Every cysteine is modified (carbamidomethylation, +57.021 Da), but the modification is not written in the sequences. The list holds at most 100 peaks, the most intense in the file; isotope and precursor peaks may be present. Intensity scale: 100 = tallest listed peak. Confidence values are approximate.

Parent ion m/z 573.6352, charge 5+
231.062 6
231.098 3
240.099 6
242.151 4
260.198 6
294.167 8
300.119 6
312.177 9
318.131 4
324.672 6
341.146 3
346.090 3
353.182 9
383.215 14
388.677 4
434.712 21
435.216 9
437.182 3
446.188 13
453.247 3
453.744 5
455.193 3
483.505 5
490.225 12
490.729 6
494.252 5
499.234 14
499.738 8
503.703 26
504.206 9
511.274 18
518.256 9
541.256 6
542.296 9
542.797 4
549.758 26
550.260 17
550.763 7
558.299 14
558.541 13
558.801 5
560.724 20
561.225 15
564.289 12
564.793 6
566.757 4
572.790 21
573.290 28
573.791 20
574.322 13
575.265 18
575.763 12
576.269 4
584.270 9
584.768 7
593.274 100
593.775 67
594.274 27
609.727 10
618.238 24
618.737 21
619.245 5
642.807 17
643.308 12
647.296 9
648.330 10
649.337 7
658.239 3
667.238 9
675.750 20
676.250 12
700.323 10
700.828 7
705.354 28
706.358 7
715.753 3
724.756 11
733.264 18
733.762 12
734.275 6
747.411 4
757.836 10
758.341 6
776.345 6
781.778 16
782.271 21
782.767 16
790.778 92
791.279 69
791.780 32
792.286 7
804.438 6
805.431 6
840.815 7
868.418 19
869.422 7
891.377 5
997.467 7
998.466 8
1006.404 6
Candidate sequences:
1. HRSHEEDDNDDDDVSTEYGHQAHR (99%)
Modifications: none
Molecular formula: C113H162N40O49
Mass error: -0.6 ppm
Bond coverage: 20 of 23
Source protein: Sarcoplasmic reticulum histidine-rich calcium-binding protein (HRC, P23327)
Protein positions: 297-320
Protein's organism: Homo sapiens
Observed mass: 2863.140 Da
Order not fixed by the main ion series: H1-R2, S3-H4, H23-R24
Annotated peaks: 231.062 (internal-DD); 231.098 (internal-TE); 294.167 (b2+); 300.119 (internal-STE-H2O); 312.177 (y2+); 318.131 (internal-STE); 324.672 (y5++); 346.090 (internal-DDD); 353.182 (y6++); 383.215 (y3+); 388.677 (b6++); 434.712 (y7++); 435.216 (y7++ 13C); 437.182 (b7-H2O++); 446.188 (b7++); 490.225 (y8-H2O++); 490.729 (y8-H2O++ 13C); 494.252 (y4-NH3+); 499.234 (y8++); 499.738 (y8++ 13C); 503.703 (b8++); 504.206 (b8++ 13C); 511.274 (y4+); 518.256 (b4+); 549.758 (y9++); 550.260 (y9++ 13C); 550.763 (y9++ 13C2); 560.724 (b9++); 561.225 (b9++ 13C); 584.270 (y10-H2O++); 584.768 (y10-H2O++ 13C); 593.274 (y10++); 593.775 (y10++ 13C); 594.274 (y10++ 13C2); 609.727 (b10-NH3++); 618.238 (b10++); 618.737 (b10++ 13C); 619.245 (b10++ 13C2); 642.807 (y11++); 643.308 (y11++ 13C); 647.296 (b5+); 648.330 (y5+); 649.337 (y5+ 13C); 667.238 (b11-NH3++); 675.750 (b11++); 676.250 (b11++ 13C); 700.323 (y12++); 700.828 (y12++ 13C); 705.354 (y6+); 706.358 (y6+ 13C); 724.756 (b12-NH3++); 733.264 (b12++); 733.762 (b12++ 13C); 757.836 (y13++); 758.341 (y13++ 13C); 776.345 (b6+); 781.778 (b13-H2O++); 782.271 (b13-NH3++); 782.767 (b13-NH3++ 13C); 790.778 (b13++); 791.279 (b13++ 13C); 791.780 (b13++ 13C2); 792.286 (b13++ 13C3); 868.418 (y7+); 869.422 (y7+ 13C); 891.377 (b7+); 997.467 (y8+); 998.466 (y8+ 13C); 1006.404 (b8+)

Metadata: The specimen is from Homo sapiens. The protease used was trypsin. Fragmented using HCD.